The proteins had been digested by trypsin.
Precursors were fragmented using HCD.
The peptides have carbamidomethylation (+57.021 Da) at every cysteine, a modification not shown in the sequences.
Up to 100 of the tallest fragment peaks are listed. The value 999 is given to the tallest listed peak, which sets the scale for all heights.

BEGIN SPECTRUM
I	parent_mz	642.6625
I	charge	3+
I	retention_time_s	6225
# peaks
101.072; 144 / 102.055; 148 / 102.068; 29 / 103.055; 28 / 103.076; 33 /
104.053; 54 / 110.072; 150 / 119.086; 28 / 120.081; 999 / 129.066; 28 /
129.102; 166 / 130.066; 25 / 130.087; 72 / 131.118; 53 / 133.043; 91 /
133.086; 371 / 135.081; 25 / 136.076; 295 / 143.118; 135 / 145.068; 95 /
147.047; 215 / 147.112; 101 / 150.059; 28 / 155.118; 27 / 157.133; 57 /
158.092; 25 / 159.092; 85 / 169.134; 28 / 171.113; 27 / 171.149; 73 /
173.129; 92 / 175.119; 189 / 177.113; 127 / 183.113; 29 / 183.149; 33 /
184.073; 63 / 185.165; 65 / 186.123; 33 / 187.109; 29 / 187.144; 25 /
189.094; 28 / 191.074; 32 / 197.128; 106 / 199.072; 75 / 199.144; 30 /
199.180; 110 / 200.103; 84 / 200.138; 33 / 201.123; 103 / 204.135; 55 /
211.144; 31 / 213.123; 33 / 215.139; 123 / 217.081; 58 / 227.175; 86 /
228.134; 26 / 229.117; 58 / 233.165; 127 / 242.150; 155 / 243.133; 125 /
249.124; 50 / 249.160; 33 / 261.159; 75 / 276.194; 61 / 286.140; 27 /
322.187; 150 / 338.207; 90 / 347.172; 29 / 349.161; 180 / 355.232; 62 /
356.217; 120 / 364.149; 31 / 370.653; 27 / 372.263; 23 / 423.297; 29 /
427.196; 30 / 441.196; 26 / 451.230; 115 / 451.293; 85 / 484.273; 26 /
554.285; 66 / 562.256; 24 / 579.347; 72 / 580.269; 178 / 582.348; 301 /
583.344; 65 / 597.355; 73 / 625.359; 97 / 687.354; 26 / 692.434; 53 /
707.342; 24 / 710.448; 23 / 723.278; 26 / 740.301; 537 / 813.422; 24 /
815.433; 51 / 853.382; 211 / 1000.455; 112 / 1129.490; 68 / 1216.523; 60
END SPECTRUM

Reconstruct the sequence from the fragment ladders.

The precursor has m/z 642.6625 and charge 3+, which gives a neutral mass of 1924.966 Da.

y series, read from the C-terminus, starting from water plus a proton (19.018):
y1 175.119: +156.101 = R
y2 322.187: +147.068 = F
y3 451.230: +129.043 = E
y4 580.269: +129.039 = E
y5 740.301: +160.032 = C(+57.02)
y6 853.382: +113.081 = L/I
y7 1000.455: +147.073 = F
y8 1129.490: +129.035 = E
y9 1216.523: +87.033 = S
From the last y ion to the intact peptide (MH+): 709.45 = unidentified residues

We read the b series from the N-terminus, starting from a proton (1.007):
b2 243.133: +242.126 = possibly E + L/I, or K + N
b3 356.217: +113.084 = L/I
b5 597.355: +241.138 = possibly L/I + Q
b6 710.448: +113.093 = L/I

Together the steps give {242.126}L{241.138}LSEFLCEEFR, with each open stretch written as its mass. Any L could be I.

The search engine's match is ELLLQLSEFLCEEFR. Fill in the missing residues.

- EL: calculated 242.127, observed 242.126
- LQ: calculated 241.143, observed 241.138
Whole peptide: calculated 1924.960 Da, measured 1924.966.

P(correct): 99%
Peak labels: y_1 at 175.119; y_2 at 322.187; y_3 at 451.230; y_4 at 580.269; y_5 at 740.301; y_5++ at 370.653; y_6 at 853.382; y_6++ at 427.196; y_7 at 1000.455; y_8 at 1129.490; y_9 at 1216.523; b_2 at 243.133; b_3 at 356.217; b_5 at 597.355; b_6 at 710.448; y_1-NH3 at 158.092; y_4-H2O at 562.256; y_5-NH3 at 723.278; b_3-H2O at 338.207; b_4-H2O at 451.293; b_5-H2O at 579.347; b_6-H2O at 692.434; a_1 at 102.055; a_2 at 215.139; internal LLQ at 355.232; internal SEF at 364.149; imm. Q at 101.072; imm. F at 120.081; imm. C(cam) at 133.043